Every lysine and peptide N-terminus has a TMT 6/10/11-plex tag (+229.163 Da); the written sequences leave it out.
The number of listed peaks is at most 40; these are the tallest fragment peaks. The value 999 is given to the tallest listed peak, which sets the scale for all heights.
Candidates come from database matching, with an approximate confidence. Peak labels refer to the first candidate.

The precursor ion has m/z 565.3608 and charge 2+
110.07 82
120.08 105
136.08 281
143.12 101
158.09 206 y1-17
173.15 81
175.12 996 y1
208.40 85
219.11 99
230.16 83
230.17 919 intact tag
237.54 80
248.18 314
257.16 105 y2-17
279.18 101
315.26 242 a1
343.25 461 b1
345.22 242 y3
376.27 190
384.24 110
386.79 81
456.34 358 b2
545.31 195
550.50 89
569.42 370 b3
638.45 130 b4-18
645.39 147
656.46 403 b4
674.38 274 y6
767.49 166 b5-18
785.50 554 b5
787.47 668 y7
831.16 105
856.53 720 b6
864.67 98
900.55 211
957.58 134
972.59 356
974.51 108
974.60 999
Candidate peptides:
1. ILLSEAVR [99%]
PTMs: only the fixed ones
Formula: C48[13C]4H93N12[15N]O14
Calculated monoisotopic mass: 1128.7069 Da
Precursor error: +0.1 ppm
Share of listed intensity explained: 62%
Source protein: Atlastin-1 (ATL1, A0A8C0PWU7)
Protein positions: 56-63
Protein's organism: Canis lupus
Observed mass: 1128.707 Da
Order not shown by the fragments: none

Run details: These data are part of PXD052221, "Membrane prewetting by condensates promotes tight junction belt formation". The biological material was derived from Canis lupus familiaris. Recorded for this sample: strain: MDCK-II. The enzyme used for digestion was trypsin. Acquisition was done on Orbitrap Fusion Lumos.